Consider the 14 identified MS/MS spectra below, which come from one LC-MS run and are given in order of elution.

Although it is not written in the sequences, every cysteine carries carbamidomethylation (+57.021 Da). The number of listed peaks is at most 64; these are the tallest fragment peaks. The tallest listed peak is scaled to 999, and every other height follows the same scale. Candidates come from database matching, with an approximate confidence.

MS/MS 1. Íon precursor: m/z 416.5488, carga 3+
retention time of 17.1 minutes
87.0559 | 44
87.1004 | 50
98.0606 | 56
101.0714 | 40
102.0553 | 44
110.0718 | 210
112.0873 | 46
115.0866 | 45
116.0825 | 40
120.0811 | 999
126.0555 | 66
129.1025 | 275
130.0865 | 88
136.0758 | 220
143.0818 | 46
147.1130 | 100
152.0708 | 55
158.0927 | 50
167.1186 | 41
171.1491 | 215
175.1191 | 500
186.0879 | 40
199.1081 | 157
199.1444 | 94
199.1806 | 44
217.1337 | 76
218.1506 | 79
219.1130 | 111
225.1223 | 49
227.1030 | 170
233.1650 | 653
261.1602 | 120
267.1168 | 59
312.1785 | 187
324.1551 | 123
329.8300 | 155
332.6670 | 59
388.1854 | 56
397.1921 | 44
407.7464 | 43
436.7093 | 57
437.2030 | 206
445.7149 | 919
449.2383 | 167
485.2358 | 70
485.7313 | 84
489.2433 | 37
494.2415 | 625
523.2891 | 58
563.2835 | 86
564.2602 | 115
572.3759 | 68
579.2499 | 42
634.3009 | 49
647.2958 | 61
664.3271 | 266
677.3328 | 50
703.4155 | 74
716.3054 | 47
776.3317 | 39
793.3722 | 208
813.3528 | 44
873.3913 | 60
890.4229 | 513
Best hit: IFPPETNHHR - 0.99
Explained peaks: 87.0559 is Imm-N, 102.0553 is Imm-E, 110.0718 is Imm-H, 112.0873 is Imm-R-NH3, 120.0811 is Imm-F, 158.0927 is y1-NH3, 175.1191 is y1, 199.1081 is int. PE-CO, 225.1223 is y3 2+, 227.1030 is int. PE, 233.1650 is a2, 261.1602 is b2, 312.1785 is y2, 324.1551 is y5-NH3 2+, 329.8300 is y8 3+, 332.6670 is y5 2+, 388.1854 is y6-H2O 2+, 397.1921 is y6 2+, 436.7093 is y7-H2O 2+, 437.2030 is y7-NH3 2+, 445.7149 is y7 2+, 449.2383 is y3, 485.2358 is y8-H2O 2+, 485.7313 is y8-NH3 2+, 494.2415 is y8 2+, 563.2835 is y4, 579.2499 is int. PETNH, 647.2958 is y5-NH3, 664.3271 is y5, 793.3722 is y6, 873.3913 is y7-NH3, 890.4229 is y7

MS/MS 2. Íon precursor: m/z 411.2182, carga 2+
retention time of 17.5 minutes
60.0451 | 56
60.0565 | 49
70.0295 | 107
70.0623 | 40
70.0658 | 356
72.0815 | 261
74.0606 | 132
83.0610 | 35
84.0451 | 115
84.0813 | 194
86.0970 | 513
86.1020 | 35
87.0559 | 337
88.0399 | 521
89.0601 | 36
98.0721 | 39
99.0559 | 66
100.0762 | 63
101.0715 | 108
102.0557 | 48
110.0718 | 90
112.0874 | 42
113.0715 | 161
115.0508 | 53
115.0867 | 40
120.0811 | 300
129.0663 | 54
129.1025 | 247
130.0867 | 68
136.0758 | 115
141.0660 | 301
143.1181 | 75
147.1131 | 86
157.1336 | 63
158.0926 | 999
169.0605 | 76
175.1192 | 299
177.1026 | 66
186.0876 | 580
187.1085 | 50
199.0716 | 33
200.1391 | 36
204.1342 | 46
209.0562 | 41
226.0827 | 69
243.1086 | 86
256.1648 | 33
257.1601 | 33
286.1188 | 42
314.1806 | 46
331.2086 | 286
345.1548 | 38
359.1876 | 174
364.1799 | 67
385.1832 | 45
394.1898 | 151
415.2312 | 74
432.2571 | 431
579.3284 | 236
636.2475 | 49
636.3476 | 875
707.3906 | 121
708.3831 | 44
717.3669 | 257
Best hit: NAGFTGVR - 0.99
Explained peaks: 72.0815 is Imm-V, 74.0606 is Imm-T, 87.0559 is a1, 101.0715 is int. AG-CO, 112.0874 is Imm-R-NH3, 120.0811 is Imm-F, 129.0663 is int. AG, 158.0926 is a2, 169.0605 is b2-NH3, 175.1192 is y1, 186.0876 is b2, 226.0827 is b3-NH3, 243.1086 is b3, 257.1601 is y2-NH3, 314.1806 is y3-NH3, 331.2086 is y3, 415.2312 is y4-NH3, 432.2571 is y4, 579.3284 is y5, 636.3476 is y6, 707.3906 is y7

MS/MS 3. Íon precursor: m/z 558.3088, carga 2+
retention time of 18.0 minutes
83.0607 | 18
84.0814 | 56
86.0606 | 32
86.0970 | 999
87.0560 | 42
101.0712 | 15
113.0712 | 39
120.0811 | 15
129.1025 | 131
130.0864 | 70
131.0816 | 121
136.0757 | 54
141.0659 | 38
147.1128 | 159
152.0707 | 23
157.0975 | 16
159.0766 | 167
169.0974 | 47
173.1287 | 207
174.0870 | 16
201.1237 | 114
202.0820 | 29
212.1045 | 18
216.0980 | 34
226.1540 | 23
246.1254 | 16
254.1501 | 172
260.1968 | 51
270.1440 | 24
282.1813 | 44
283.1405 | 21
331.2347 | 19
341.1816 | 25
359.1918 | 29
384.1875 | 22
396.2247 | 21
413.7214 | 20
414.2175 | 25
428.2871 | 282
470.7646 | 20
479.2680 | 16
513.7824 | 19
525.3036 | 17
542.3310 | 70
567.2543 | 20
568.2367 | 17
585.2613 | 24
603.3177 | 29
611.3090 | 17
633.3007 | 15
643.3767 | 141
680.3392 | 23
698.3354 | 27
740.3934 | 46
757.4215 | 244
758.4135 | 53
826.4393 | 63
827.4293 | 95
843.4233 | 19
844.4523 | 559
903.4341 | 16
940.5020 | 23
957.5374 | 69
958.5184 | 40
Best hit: ASLSNTNPAIK - 0.99
Explained peaks: 84.0814 is Imm-K-NH3, 86.0970 is Imm-L/I, 87.0560 is Imm-N, 129.1025 is y1-H2O, 130.0864 is y1-NH3, 131.0816 is a2, 141.0659 is b2-H2O, 147.1128 is y1, 159.0766 is b2, 169.0974 is int. PA, 173.1287 is int. SL-CO, 174.0870 is int. SN-CO, 201.1237 is int. SL, 202.0820 is int. SN, 212.1045 is int. NP, 216.0980 is int. NT, 254.1501 is b3-H2O, 260.1968 is y2, 282.1813 is int. PAI, 283.1405 is int. NPA, 331.2347 is y3, 341.1816 is b4-H2O, 359.1918 is b4, 384.1875 is int. TNPA, 396.2247 is int. NPAI, 413.7214 is y8-H2O 2+, 414.2175 is y8-NH3 2+, 428.2871 is y4, 479.2680 is y9 2+, 513.7824 is y10-H2O 2+, 525.3036 is y5-NH3, 542.3310 is y5, 643.3767 is y6, 740.3934 is y7-NH3, 757.4215 is y7, 826.4393 is y8-H2O, 827.4293 is y8-NH3, 844.4523 is y8, 940.5020 is y9-NH3, 957.5374 is y9

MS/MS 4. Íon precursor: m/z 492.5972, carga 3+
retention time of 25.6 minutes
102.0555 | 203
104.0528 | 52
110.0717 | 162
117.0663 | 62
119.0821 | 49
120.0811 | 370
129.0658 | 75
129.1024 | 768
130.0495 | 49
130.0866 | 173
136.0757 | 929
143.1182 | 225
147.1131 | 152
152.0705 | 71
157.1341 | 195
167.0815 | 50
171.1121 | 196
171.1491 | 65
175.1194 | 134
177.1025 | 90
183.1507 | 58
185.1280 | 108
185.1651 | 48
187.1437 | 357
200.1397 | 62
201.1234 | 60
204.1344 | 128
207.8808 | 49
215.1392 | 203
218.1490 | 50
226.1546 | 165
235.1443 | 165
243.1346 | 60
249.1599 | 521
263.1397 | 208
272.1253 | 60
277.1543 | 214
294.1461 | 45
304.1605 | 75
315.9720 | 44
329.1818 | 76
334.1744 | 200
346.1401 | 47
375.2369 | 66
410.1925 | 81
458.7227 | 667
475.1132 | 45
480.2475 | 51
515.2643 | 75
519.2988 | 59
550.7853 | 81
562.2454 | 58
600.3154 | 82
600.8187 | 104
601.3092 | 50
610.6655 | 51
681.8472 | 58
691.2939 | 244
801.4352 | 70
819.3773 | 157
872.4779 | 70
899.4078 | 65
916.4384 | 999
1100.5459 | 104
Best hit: IYVAIPKEEEER - 0.99
Explained peaks: 102.0555 is Imm-E, 136.0757 is Imm-Y, 143.1182 is int. VA-CO, 157.1341 is int. AI-CO, 171.1121 is int. VA, 175.1194 is y1, 185.1280 is int. AI, 226.1546 is int. PK, 235.1443 is int. YV-CO, 249.1599 is a2, 263.1397 is int. YV, 277.1543 is b2, 304.1605 is y2, 334.1744 is int. YVA, 410.1925 is y6 2+, 458.7227 is y7 2+, 515.2643 is y8 2+, 550.7853 is y9 2+, 562.2454 is y4, 600.3154 is y10 2+, 600.8187 is y10 2+ iso1, 681.8472 is y11 2+, 691.2939 is y5, 819.3773 is y6, 899.4078 is y7-NH3, 916.4384 is y7, 1100.5459 is y9

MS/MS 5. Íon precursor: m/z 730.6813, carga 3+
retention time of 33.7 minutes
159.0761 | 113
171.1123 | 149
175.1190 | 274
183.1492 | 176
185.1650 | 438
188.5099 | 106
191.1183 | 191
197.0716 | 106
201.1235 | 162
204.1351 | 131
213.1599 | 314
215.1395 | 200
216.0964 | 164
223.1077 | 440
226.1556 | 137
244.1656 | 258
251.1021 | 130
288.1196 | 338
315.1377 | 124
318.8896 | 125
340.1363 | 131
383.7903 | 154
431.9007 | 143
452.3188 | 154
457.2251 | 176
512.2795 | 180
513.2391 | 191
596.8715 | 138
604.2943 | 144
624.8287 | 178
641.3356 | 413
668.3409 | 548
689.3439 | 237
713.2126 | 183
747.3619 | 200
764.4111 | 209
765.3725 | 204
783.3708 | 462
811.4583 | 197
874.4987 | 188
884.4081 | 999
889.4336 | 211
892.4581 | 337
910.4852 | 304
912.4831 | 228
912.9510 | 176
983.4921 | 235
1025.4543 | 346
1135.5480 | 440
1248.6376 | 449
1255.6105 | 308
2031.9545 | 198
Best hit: FAM[Oxidation]VGYHLGNTVTDSGYVSR - 0.90
Explained peaks: 175.1190 is y1, 191.1183 is a2, 457.2251 is int. VGYH, 604.2943 is b11 2+, 668.3409 is y6, 765.3725 is y7-H2O, 783.3708 is y7, 884.4081 is y8, 912.9510 is y17 2+, 983.4921 is y9, 1255.6105 is y12

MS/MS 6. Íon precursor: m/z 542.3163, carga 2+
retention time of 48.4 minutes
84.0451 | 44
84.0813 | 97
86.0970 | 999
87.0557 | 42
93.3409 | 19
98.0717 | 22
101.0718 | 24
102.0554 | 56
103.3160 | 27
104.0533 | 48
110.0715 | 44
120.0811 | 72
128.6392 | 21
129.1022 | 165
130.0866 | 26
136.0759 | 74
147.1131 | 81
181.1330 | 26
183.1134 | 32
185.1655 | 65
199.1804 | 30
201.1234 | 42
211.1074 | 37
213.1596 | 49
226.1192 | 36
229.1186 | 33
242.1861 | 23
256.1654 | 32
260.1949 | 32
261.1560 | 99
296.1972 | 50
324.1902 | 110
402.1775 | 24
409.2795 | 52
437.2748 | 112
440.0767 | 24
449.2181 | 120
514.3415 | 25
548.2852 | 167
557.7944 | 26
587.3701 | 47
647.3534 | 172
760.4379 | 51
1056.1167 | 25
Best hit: [Gln->pyro-Glu]-QVILVVGMNK - 0.99
Explained peaks: 84.0451 is a1, 84.0813 is Imm-K-NH3, 86.0970 is Imm-L/I, 87.0557 is Imm-N, 101.0718 is Imm-Q, 104.0533 is Imm-M, 129.1022 is y1-H2O, 130.0866 is y1-NH3, 147.1131 is y1, 183.1134 is a2, 185.1655 is int. VI-CO, 211.1074 is b2, 213.1596 is int. VI, 256.1654 is int. VVG, 261.1560 is y2, 296.1972 is a3, 324.1902 is b3, 402.1775 is int. VGMN, 409.2795 is a4, 437.2748 is b4, 449.2181 is y4, 548.2852 is y5, 647.3534 is y6, 760.4379 is y7

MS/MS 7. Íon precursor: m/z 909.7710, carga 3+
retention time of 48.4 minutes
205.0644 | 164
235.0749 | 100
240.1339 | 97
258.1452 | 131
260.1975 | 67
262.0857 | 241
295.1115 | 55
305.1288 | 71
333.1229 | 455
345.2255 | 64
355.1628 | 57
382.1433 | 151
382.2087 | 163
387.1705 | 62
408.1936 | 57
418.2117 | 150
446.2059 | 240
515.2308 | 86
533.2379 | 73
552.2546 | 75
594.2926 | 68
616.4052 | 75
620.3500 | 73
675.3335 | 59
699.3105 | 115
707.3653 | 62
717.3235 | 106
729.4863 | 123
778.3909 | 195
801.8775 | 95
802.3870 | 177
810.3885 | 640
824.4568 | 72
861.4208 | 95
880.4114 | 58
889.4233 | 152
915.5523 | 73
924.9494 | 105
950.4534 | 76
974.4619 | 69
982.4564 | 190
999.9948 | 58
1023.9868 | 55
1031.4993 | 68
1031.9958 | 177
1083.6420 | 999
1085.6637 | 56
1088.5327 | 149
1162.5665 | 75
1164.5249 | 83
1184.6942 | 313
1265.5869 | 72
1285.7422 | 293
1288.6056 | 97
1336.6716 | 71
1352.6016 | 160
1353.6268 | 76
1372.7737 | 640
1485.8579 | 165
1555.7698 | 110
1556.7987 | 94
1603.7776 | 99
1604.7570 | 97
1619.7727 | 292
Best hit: GISM[Oxidation]FLVDAGTPGLSTGNEEDKM[Oxidation]GIR - 0.90
Explained peaks: 240.1339 is b3-H2O, 258.1452 is b3, 345.2255 is y3, 382.1433 is int. SM[Oxidation]F, 387.1705 is b4-H2O, 408.1936 is int. M[Oxidation]FL, 552.2546 is b5, 620.3500 is y5, 778.3909 is y15-CH4SO 2+, 801.8775 is y15-NH3 2+, 810.3885 is y15 2+, 861.4208 is b8-H2O, 880.4114 is y17-H2O 2+, 889.4233 is y17 2+, 924.9494 is y18 2+, 950.4534 is b9, 982.4564 is y19 2+, 999.9948 is y20-CH4SO 2+, 1031.9958 is y20 2+, 1088.5327 is y21 2+, 1164.5249 is y10, 1265.5869 is y11, 1352.6016 is y12, 1555.7698 is y15-CH4SO, 1556.7987 is b17-CH4SO, 1619.7727 is y15
Likely co-fragmented peptide: M[Oxidation]GGALSTTPAADLGSIVIK (2+), giving 205.0644 is b2, 260.1975 is y2, 262.0857 is b3, 333.1229 is b4, 446.2059 is b5, 533.2379 is b6, 616.4052 is y6, 729.4863 is y7, 915.5523 is y9, 974.4619 is b11, 1083.6420 is y11, 1184.6942 is y12, 1285.7422 is y13, 1372.7737 is y14, 1485.8579 is y15

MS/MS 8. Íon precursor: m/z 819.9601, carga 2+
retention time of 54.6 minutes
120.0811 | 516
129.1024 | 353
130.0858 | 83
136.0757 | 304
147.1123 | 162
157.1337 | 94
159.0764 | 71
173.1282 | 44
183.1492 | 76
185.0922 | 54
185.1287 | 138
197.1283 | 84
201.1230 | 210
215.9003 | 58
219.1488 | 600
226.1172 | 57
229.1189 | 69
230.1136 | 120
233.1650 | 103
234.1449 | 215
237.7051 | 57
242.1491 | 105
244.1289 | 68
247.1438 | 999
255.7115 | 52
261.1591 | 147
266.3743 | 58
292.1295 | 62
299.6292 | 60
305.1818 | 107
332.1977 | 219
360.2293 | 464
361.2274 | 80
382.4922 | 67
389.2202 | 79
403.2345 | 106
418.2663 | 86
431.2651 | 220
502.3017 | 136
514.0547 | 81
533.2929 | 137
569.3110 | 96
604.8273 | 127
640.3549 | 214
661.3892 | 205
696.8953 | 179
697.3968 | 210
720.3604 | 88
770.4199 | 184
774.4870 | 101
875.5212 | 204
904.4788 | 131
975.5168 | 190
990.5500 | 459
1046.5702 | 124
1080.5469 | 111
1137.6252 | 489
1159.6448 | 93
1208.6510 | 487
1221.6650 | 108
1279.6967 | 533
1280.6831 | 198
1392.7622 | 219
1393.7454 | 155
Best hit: VFLAAFDTIKDIASK - 0.99
Explained peaks: 120.0811 is Imm-F, 129.1024 is y1-H2O, 130.0858 is y1-NH3, 147.1123 is y1, 157.1337 is int. LA-CO, 159.0764 is int. AS, 185.1287 is int. LA, 201.1230 is int. DI-CO, 219.1488 is a2, 229.1189 is int. DI, 233.1650 is int. FL-CO, 234.1449 is y2, 244.1289 is int. KD, 247.1438 is b2, 261.1591 is int. FL, 305.1818 is y3, 332.1977 is int. FLA, 360.2293 is b3, 403.2345 is int. FLAA, 418.2663 is y4, 431.2651 is b4, 502.3017 is b5, 533.2929 is y5, 569.3110 is y10 2+, 604.8273 is y11 2+, 640.3549 is y12 2+, 661.3892 is y6, 696.8953 is y13 2+, 697.3968 is y13 2+ iso1, 770.4199 is y14 2+, 774.4870 is y7, 875.5212 is y8, 990.5500 is y9, 1137.6252 is y10, 1208.6510 is y11, 1221.6650 is b11, 1279.6967 is y12, 1392.7622 is y13

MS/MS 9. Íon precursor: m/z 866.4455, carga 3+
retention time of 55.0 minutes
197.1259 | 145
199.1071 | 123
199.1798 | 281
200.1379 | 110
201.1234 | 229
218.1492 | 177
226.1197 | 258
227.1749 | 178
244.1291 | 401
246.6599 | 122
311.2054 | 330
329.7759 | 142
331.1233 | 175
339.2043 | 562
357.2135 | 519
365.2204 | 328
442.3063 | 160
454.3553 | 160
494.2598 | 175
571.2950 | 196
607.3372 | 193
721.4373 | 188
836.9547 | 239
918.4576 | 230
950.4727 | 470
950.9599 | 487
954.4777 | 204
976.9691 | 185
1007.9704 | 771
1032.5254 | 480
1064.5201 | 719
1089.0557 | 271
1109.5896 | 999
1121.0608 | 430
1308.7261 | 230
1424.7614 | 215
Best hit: GVSLIIDSGANM[Oxidation]DAKPEYLLEFAK - 0.90
Explained peaks: 199.1798 is int. LI-CO, 200.1379 is y2-H2O, 201.1234 is y2-NH3, 218.1492 is y2, 226.1197 is b3-H2O, 227.1749 is int. LI, 244.1291 is b3, 331.1233 is int. DSGA, 339.2043 is b4-H2O, 357.2135 is b4, 365.2204 is y3, 494.2598 is y4, 607.3372 is y5, 918.4576 is y17-CH4SO 2+, 950.4727 is y17 2+, 1007.9704 is y18 2+, 1032.5254 is y19-CH4SO 2+, 1064.5201 is y19 2+, 1089.0557 is y20-CH4SO 2+, 1109.5896 is y9, 1121.0608 is y20 2+, 1308.7261 is y11

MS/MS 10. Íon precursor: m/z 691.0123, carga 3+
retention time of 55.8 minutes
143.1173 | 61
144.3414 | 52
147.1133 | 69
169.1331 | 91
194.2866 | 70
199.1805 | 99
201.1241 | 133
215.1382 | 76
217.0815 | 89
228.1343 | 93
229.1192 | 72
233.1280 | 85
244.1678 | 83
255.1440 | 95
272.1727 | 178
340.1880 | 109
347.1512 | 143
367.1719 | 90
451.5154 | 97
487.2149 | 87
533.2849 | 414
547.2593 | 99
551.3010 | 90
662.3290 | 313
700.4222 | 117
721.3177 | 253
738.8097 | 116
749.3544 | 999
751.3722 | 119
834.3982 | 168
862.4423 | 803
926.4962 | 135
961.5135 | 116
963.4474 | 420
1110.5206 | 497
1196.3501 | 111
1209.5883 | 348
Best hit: KYDGQEIEFVISEFNPR - 0.99
Explained peaks: 201.1241 is int. IS, 217.0815 is int. SE, 255.1440 is y2-NH3, 272.1727 is y2, 533.2849 is y4, 662.3290 is y5, 721.3177 is b6, 749.3544 is y6, 834.3982 is b7, 862.4423 is y7, 961.5135 is y8, 963.4474 is b8, 1110.5206 is b9, 1209.5883 is b10

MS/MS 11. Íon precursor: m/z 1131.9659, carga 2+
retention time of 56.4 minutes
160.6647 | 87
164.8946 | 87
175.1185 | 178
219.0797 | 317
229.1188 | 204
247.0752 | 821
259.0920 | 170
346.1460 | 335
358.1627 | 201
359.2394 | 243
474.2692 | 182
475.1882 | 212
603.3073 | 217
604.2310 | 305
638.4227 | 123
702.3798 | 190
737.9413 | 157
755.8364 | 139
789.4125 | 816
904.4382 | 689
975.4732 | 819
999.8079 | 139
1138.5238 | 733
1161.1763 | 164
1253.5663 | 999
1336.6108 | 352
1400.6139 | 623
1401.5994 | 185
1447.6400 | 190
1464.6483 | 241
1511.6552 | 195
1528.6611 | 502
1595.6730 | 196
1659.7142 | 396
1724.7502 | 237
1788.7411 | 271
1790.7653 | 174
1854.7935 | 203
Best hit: DMVEEMQM[Oxidation]DYADSVEDAIR - 0.99
Explained peaks: 175.1185 is y1, 219.0797 is a2, 229.1188 is int. VE, 247.0752 is b2, 259.0920 is int. EE, 346.1460 is b3, 358.1627 is int. VEE, 359.2394 is y3, 474.2692 is y4, 475.1882 is b4, 603.3073 is y5, 604.2310 is b5, 702.3798 is y6, 755.8364 is y13-H2O 2+, 789.4125 is y7, 904.4382 is y8, 975.4732 is y9, 1138.5238 is y10, 1253.5663 is y11, 1336.6108 is y12-CH4SO, 1400.6139 is y12, 1511.6552 is y13-NH3, 1528.6611 is y13, 1659.7142 is y14, 1724.7502 is y15-CH4SO, 1788.7411 is y15

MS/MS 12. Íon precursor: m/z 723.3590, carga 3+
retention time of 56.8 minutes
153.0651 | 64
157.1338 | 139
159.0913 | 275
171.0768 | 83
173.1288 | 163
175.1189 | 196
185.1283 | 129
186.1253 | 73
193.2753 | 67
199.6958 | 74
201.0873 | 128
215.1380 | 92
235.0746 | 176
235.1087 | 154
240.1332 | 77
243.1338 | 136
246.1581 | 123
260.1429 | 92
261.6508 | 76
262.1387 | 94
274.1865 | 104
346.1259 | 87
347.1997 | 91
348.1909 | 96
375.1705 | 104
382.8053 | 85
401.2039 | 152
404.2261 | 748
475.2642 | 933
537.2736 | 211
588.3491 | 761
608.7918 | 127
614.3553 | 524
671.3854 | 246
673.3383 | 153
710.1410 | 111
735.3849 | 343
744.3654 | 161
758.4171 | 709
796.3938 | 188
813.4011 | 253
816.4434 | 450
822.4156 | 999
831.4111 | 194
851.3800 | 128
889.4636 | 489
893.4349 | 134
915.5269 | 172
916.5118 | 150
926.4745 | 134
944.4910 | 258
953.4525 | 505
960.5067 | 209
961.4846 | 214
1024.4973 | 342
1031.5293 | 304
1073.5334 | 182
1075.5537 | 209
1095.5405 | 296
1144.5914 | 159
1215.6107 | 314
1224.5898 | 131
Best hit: MKDLNAASIEAAMSM[Oxidation]IAGTAR - 0.99
Explained peaks: 157.1338 is int. IA-CO, 175.1189 is y1, 185.1283 is int. IA, 201.0873 is int. EA, 215.1380 is int. IE-CO, 235.0746 is int. SM[Oxidation], 243.1338 is int. IE, 246.1581 is y2, 260.1429 is b2, 347.1997 is y3, 375.1705 is b3, 401.2039 is int. ASIE, 404.2261 is y4, 475.2642 is y5, 537.2736 is b10 2+, 588.3491 is y6, 671.3854 is y7-CH4SO, 673.3383 is b6, 735.3849 is y7, 744.3654 is b7, 758.4171 is y8-CH4SO, 813.4011 is b8-H2O, 822.4156 is y8, 831.4111 is b8, 889.4636 is y9-CH4SO, 926.4745 is b9-H2O, 944.4910 is b9, 953.4525 is y9, 1024.4973 is y10, 1031.5293 is y11-CH4SO, 1073.5334 is b10, 1095.5405 is y11, 1215.6107 is b12, 1224.5898 is y12

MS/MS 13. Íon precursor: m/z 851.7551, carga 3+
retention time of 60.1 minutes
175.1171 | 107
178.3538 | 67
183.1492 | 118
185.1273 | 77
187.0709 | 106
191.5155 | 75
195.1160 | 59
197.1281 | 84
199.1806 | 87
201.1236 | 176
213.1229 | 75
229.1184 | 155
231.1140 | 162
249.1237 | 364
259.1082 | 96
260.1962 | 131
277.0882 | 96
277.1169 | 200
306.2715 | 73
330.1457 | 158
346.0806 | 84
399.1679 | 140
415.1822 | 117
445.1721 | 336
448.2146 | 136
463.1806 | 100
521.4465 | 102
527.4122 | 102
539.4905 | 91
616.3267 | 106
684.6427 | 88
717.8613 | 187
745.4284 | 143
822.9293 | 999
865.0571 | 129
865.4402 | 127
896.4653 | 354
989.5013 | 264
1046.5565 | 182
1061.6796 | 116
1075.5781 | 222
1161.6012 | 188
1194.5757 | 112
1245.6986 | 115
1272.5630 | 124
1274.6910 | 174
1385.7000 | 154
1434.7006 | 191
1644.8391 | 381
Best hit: EFADIDAFPICLDTKDAEEIIK - 0.90
Explained peaks: 187.0709 is int. AD, 201.1236 is int. DI-CO, 229.1184 is int. DI, 249.1237 is a2, 259.1082 is b2-H2O, 260.1962 is y2, 277.1169 is b2, 330.1457 is b3-H2O, 415.1822 is int. ADID, 445.1721 is b4-H2O, 463.1806 is b4, 717.8613 is y12 2+, 822.9293 is y14 2+, 896.4653 is y15 2+, 989.5013 is y17 2+, 1046.5565 is y9, 1161.6012 is y10, 1274.6910 is y11, 1434.7006 is y12, 1644.8391 is y14

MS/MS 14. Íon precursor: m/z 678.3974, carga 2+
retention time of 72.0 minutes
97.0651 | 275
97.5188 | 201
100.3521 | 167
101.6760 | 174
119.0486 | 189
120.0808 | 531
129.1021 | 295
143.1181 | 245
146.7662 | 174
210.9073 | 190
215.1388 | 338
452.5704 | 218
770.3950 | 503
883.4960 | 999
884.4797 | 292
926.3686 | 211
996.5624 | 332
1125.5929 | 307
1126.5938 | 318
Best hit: KGDGALEVLIELV - 0.90
Explained peaks: 770.3950 is b8, 883.4960 is b9, 996.5624 is b10, 1125.5929 is b11, 1126.5938 is b11 iso1

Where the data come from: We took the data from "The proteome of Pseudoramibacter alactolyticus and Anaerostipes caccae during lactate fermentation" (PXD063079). The study covers Anaerostipes caccae and Pseudoramibacter alactolyticus. Proteomics of the chain-elongating bacteria Pseudoramibacter alactolyticus and Anaerostipes caccae grown on lactate with added acetate. For P. alactolyticus, the effect of leaving out acetate on the soluble proteome was also tested by comparing cultures grown on lactate with and without acetate. Experimental condition: material: cells; time: mid-exponential phase. The digestion used trypsin. The measurements used Q Exactive as the mass spectrometer and HCD for fragmentation.